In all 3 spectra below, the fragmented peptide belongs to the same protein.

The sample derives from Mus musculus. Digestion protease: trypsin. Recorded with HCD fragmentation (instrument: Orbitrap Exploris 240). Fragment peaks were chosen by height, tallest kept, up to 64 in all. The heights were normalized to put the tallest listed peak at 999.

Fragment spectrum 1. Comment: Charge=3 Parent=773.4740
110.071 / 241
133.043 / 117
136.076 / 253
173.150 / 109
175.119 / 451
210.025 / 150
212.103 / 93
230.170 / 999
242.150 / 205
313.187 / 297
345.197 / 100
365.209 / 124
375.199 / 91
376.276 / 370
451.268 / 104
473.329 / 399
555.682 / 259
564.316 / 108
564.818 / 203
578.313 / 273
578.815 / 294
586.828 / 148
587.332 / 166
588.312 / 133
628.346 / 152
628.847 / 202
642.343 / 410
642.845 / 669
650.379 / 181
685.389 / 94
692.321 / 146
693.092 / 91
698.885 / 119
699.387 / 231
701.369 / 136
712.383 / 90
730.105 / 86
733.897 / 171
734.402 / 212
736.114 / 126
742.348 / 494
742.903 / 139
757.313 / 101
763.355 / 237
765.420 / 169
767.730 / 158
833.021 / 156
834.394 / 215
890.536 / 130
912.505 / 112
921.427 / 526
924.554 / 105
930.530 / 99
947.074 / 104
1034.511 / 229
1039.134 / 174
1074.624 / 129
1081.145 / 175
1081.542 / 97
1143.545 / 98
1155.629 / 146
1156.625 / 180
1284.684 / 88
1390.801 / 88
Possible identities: {"IQALLDK[TMT6plex]YNAEK[TMT6plex]PK[TMT6plex]": 0.99}
Interpreted peaks: imm(Y) at 136.08; whole tag at 230.17; b2 at 242.15; b3 at 313.19; y1 at 376.28; y2 at 473.33; y12 3+ at 693.09; y8 2+ at 833.02; y9 2+ at 890.54; y10 2+ at 947.07; y12 2+ at 1039.13

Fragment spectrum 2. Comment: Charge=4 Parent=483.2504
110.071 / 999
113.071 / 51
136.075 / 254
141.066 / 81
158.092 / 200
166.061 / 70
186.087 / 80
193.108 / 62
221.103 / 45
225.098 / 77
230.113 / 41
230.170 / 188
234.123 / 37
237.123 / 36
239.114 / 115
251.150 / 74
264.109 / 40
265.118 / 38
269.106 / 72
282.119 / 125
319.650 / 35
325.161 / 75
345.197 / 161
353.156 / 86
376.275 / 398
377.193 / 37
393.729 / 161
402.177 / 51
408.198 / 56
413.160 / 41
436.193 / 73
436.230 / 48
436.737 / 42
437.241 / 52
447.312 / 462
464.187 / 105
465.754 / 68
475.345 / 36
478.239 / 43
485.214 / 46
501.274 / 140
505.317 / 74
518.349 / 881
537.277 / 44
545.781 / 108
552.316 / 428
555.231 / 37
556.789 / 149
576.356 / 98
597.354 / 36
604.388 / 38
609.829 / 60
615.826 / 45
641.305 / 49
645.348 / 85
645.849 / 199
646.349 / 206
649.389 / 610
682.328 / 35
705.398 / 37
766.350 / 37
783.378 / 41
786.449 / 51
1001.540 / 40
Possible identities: {"NAIHTYTQAGSHMAAK[TMT6plex]": 0.99}
Interpreted peaks: imm(H) at 110.07; imm(Y) at 136.08; a2 at 158.09; b2 at 186.09; HT-H2O internal at 221.10; SH internal at 225.10; TQ internal at 230.11; whole tag at 230.17; TY-CO internal at 237.12; HT internal at 239.11; IH internal at 251.15; GSH-H2O internal at 264.11; TY internal at 265.12; HM internal at 269.11; GSH internal at 282.12; AGSH internal at 353.16; y1 at 376.28; y5 2+ at 393.73; HTY internal at 402.18; GSHM internal at 413.16; b4 at 436.23; y6 2+ at 437.24; y2 at 447.31; y7 2+ at 465.75; y8 2+ at 501.27; y3 at 518.35; b5 at 537.28; y9-NH3 2+ at 556.79; y10 2+ at 615.83; b12 2+ at 641.31; y4 at 649.39; b6-H2O at 682.33; b7-H2O at 783.38; y5 at 786.45; y8 at 1001.54

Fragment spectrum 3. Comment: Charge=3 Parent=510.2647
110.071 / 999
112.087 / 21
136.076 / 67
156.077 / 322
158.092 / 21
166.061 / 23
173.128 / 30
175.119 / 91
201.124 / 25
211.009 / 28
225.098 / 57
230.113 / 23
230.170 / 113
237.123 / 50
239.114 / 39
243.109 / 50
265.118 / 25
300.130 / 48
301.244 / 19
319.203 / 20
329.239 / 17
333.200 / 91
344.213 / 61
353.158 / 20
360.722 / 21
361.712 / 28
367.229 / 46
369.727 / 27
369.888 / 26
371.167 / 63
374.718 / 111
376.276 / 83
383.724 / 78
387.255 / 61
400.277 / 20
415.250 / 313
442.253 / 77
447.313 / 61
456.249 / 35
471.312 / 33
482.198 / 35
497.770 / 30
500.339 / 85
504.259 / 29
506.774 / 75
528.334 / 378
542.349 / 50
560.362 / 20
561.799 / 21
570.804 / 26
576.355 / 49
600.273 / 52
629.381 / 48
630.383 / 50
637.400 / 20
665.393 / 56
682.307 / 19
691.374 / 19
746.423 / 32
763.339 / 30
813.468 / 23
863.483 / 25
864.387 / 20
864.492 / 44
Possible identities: {"[TMT6plex]-NAIHTYTQAGSH": 0.90}
Interpreted peaks: imm(H) at 110.07; imm(Y) at 136.08; y1 at 156.08; y2-H2O at 225.10; TQ internal at 230.11; whole tag at 230.17; TY-CO internal at 237.12; HT internal at 239.11; y2 at 243.11; TY internal at 265.12; y3 at 300.13; b4 2+ at 333.20; b1 at 344.21; y4-H2O at 353.16; y4 at 371.17; b5-H2O 2+ at 374.72; b5 2+ at 383.72; a2 at 387.26; b2 at 415.25; b6-H2O 2+ at 456.25; y5-NH3 at 482.20; a3 at 500.34; prec-H2O 3+ at 504.26; b7-H2O 2+ at 506.77; b3 at 528.33; b8-H2O 2+ at 570.80; y6 at 600.27; a4 at 637.40; b4 at 665.39; y7 at 763.34; y8 at 864.39

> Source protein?
Catalase (Cat, P24270).

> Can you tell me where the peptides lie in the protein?
IQALLDKYNAEKPK (493-506), NAIHTYTQAGSH (507-518), NAIHTYTQAGSHMAAK (507-522).

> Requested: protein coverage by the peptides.
The covered part amounts to 30 of 527 residues (6%).